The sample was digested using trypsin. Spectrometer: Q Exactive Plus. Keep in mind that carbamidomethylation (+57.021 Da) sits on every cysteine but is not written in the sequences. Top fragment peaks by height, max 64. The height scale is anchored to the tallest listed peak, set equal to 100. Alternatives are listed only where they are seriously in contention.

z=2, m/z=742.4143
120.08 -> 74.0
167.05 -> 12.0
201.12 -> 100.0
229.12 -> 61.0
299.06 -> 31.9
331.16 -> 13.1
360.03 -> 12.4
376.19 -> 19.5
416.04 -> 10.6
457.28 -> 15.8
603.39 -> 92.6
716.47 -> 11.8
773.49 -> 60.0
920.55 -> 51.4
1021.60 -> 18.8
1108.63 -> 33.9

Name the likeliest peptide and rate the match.
1) DIFSTFGIPFLVK - firm

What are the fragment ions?
immonium F	120.08
a2	201.12
b2	229.12
b3	376.19
PFLV internal	457.28
y5	603.39
y6	716.47
y7	773.49
y8	920.55
y9	1021.60
y10	1108.63

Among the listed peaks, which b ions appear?
b2 and b3.

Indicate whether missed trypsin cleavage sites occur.
Count: 0.

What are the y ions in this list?
y5, y6, y7, y8, y9 and y10.

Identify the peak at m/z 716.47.
The signal at m/z 716.47 is annotated y6: the last 6 residues (IPFLVK), charge 1+.